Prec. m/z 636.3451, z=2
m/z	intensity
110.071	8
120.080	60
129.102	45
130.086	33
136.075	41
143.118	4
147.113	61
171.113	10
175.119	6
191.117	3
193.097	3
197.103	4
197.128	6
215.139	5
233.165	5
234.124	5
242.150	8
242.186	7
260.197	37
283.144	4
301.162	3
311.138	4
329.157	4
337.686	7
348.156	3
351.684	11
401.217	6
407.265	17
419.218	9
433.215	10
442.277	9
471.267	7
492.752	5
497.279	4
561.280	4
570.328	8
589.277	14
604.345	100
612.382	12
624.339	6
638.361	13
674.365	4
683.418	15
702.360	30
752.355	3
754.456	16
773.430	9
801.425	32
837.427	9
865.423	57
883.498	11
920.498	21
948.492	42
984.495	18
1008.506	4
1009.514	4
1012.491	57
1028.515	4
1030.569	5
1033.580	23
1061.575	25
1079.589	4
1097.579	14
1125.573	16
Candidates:
1) GRDM[Oxidation]ILYFLK (99%)
Modified residues: oxidation on M4; Theoretical neutral mass: 1270.6744 Da; Error: +1.0 ppm; Explained intensity: 77%; Cleavages seen: 6 of 9; Stretches of unproven order: G1-D3, M4-I5
Peak identities: 120.08 [F immonium], 129.10 [y1-H2O], 130.09 [y1-NH3], 136.08 [Y immonium], 147.11 [y1], 197.10 [b2-NH3], 242.19 [y2-H2O], 260.20 [y2], 283.14 [internal YF-CO], 301.16 [a3], 311.14 [internal YF], 329.16 [b3], 351.68 [b6 2+], 407.27 [y3], 433.22 [b7 2+], 561.28 [a5], 570.33 [y4], 589.28 [b5], 604.35 [precursor-CH4SO 2+], 638.36 [b6-CH4SO], 674.37 [a6], 683.42 [y5], 702.36 [b6], 801.43 [b7-CH4SO], 837.43 [a7], 865.42 [b7], 948.49 [b8-CH4SO], 984.50 [a8], 1012.49 [b8], 1061.58 [b9-CH4SO], 1097.58 [a9], 1125.57 [b9]
Probable co-eluting peptide: VAAFEAAGIPVAR, 2+, precursor 636.36. Ions: 171.11 [b2], 175.12 [y1], 242.15 [b3], 442.28 [y4], 612.38 [y6], 754.46 [y8], 883.50 [y9], 1030.57 [y10]

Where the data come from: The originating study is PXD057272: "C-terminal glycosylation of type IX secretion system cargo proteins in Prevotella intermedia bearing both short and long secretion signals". Organism(s): Prevotella intermedia ATCC 25611 = DSM 20706. Recorded for this sample: strain: ATCC 25611; medium: brain-heart infusion and tryptic soy broth with hemin, vitamin K and cysteine; time: 24 h growth. Protein digestion was performed with trypsin. Analysis was carried out on Orbitrap Fusion Lumos.